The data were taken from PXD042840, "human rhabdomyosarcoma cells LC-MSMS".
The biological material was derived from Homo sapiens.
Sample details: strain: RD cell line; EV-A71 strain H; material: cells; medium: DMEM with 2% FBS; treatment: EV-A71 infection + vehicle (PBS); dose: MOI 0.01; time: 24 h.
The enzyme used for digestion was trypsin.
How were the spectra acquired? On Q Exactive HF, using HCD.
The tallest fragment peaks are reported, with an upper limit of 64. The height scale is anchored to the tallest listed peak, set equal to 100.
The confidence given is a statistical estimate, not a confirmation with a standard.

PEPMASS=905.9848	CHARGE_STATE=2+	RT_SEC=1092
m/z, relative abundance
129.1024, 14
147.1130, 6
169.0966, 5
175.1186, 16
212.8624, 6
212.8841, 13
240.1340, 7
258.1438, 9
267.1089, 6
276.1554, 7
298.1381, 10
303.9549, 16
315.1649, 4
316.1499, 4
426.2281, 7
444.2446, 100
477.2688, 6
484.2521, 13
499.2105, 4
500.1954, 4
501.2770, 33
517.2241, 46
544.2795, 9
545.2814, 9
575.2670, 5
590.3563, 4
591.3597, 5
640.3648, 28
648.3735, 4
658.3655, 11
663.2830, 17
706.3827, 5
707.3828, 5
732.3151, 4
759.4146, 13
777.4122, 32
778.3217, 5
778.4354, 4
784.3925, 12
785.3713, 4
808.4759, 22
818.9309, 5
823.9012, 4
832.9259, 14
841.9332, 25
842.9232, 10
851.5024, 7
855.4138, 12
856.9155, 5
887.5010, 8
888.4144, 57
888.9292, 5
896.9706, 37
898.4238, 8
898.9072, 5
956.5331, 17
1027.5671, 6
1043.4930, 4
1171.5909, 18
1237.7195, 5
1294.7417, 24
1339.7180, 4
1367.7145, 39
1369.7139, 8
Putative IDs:
1) KEGSDGPLATSKPVPAEK | 99%
Protein: Signal recognition particle receptor subunit alpha (SRPRA, P08240); Position in protein: 174-191; Measured neutral mass: 1809.955 Da; Order not shown by the fragments: S4-D5, P7-L8, T10-S11, P13-V14, P15-A16
Peak identities: [(444.2446, "y4"), (517.2241, "b5"), (1367.7145, "b14"), (896.9706, "precursor-H2O^2"), (777.4122, "y16^2"), (640.3648, "y6"), (841.9332, "y17^2"), (1294.7417, "y13"), (1171.5909, "b12"), (956.5331, "y9"), (832.9259, "b17^2"), (129.1024, "y1-H2O"), (784.3925, "b8"), (855.4138, "b9"), (298.1381, "b3-NH3"), (258.1438, "b2"), (276.1554, "y2"), (240.1340, "b2-H2O"), (426.2281, "y4-H2O"), (1027.5671, "y10"), (147.1130, "y1"), (1237.7195, "y12"), (169.0966, "PA internal"), (500.1954, "b5-NH3"), (1339.7180, "a14"), (499.2105, "b5-H2O"), (315.1649, "b3"), (1043.4930, "b11")]